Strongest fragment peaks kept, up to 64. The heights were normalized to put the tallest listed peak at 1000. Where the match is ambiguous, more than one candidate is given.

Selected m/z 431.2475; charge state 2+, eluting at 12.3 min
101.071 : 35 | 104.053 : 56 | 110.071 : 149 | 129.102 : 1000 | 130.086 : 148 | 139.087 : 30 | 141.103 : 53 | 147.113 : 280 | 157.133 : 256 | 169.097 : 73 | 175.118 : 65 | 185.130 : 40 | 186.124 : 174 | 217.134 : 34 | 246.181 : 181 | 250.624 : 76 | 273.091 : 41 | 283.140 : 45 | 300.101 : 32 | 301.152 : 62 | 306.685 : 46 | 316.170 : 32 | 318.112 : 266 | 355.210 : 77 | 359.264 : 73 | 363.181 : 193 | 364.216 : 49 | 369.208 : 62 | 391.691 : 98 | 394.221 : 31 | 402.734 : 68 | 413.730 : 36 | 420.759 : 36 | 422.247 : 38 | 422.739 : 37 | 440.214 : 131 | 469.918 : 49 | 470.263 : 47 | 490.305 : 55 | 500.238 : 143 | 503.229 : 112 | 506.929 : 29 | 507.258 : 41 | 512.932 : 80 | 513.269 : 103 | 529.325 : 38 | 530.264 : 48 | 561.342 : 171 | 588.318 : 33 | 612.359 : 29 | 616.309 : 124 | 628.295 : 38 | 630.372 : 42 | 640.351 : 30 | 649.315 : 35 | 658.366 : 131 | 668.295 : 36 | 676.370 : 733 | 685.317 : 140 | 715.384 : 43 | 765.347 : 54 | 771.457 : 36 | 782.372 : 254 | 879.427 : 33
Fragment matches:
| m/z | ion |
|---|---|
| 147.113 | y1 |
| 246.181 | y2 |
| 359.264 | y3 |
| 490.305 | y4 |
| 561.342 | y5 |
| 676.370 | y6 |
| 402.734 | y7++ |
| 186.124 | b2 |
| 301.152 | b3 |
| 503.229 | b5 |
| 616.309 | b6 |
| 715.384 | b7 |
| 129.102 | y1-H2O |
| 130.086 | y1-NH3 |
| 658.366 | y6-H2O |
| 394.221 | y7-NH3++ |
| 169.097 | b2-NH3 |
| 283.140 | b3-H2O |
| 588.318 | a6 |
| 422.247 | prec-H2O++ |
| 316.170 | AMI internal |
| 318.112 | DAM internal |
| 104.053 | immonium M |
Possible identities: {"GKDAMIVK": "99%"}
PTMs: none
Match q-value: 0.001
Protein match: Large ribosomal subunit protein bL19 (rplS, B2UM93)
Organism: Akkermansia muciniphila
Precursor neutral mass: 860.480 Da
Termini: one end was not made by the enzyme
Stretches of unproven order: none

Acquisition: This sample is of Akkermansia muciniphila ATCC BAA-835 origin. Protease: trypsin. Instrument: Orbitrap Exploris 480, HCD.